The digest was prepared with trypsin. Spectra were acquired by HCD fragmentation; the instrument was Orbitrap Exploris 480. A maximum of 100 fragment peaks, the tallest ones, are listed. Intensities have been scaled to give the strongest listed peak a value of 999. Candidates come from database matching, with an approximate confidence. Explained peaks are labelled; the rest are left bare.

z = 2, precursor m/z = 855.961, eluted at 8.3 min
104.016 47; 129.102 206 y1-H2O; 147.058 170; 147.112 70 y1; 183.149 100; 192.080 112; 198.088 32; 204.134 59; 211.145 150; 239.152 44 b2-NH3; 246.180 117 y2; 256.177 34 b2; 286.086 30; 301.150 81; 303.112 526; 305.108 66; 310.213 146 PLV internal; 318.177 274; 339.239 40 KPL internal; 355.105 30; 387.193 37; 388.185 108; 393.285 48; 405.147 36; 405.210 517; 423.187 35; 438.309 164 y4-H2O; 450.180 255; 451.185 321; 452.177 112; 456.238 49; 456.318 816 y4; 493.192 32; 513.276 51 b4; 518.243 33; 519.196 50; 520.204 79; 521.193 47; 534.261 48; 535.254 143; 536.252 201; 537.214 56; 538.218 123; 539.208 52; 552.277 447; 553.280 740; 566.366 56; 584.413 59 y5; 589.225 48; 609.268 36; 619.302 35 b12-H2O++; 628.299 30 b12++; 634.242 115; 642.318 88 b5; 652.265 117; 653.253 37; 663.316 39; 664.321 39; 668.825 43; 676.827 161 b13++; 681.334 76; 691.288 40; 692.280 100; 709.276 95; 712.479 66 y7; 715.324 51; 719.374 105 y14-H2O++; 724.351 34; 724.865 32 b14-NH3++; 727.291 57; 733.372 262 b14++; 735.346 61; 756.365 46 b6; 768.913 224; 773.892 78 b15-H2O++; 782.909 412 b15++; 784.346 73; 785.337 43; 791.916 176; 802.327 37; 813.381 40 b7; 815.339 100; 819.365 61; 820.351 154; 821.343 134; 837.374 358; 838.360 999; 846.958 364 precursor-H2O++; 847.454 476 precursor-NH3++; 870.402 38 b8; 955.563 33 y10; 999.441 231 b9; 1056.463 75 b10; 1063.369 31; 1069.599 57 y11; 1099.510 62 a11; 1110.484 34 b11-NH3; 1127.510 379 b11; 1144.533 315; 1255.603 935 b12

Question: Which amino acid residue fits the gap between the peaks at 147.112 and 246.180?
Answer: The separation is 99.068, consistent with valine (V) at residue mass 99.068.

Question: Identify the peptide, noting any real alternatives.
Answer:
  VREQENGGEGAKPLVK (confidence 99%)